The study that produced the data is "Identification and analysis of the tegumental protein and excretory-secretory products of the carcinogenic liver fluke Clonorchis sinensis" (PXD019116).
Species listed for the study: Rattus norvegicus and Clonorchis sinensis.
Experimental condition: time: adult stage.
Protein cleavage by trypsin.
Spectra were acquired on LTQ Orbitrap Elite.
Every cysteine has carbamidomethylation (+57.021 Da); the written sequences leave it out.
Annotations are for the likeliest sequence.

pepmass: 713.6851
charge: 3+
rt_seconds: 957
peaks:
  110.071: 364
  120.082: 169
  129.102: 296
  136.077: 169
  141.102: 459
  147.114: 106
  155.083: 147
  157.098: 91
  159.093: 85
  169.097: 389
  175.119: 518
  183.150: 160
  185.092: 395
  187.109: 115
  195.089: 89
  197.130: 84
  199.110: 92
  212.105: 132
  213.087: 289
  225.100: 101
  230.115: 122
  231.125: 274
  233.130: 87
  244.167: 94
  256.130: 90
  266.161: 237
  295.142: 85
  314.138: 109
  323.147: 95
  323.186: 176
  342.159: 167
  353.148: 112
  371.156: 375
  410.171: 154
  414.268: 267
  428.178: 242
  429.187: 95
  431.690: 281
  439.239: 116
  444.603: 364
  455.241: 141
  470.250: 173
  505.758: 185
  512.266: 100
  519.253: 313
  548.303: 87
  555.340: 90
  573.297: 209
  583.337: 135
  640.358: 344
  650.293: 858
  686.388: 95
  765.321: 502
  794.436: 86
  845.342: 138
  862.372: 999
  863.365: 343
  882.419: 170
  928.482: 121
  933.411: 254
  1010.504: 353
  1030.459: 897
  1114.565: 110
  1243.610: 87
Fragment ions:
| m/z | ion |
|---|---|
| 175.12 | y1 |
| 519.25 | y5 |
| 650.29 | y6 |
| 765.32 | y7 |
| 862.37 | y8 |
| 431.69 | y8(2+) |
| 933.41 | y9 |
| 1030.46 | y10 |
| 266.16 | b2 |
| 323.19 | b3 |
| 470.25 | b4 |
| 583.34 | b5 |
| 640.36 | b6 |
| 794.44 | b8 |
| 1010.50 | b10 |
| 505.76 | b10(2+) |
| 845.34 | y8-NH3 |
| 439.24 | b9-H2O(2+) |
| 555.34 | a5 |
| 141.10 | internal PA-CO |
| 155.08 | internal GP |
| 169.10 | internal PA |
| 185.09 | internal PD-CO |
| 195.09 | internal HG |
| 197.13 | internal VP |
| 212.11 | internal GPG |
| 213.09 | internal PD |
| 256.13 | internal PGT |
| 342.16 | internal HGF |
| 371.16 | internal PGTD |
| 455.24 | internal HGFL |
| 110.07 | immonium H |
| 120.08 | immonium F |
Putative peptide: KHGFLGPGTDVPAPDMGTGER - 99%
PTMs: none
Chemical formula: C92H143N27O30S
Calculated mass: 2138.0215 Da
Backbone bonds with an ion: 14 of 20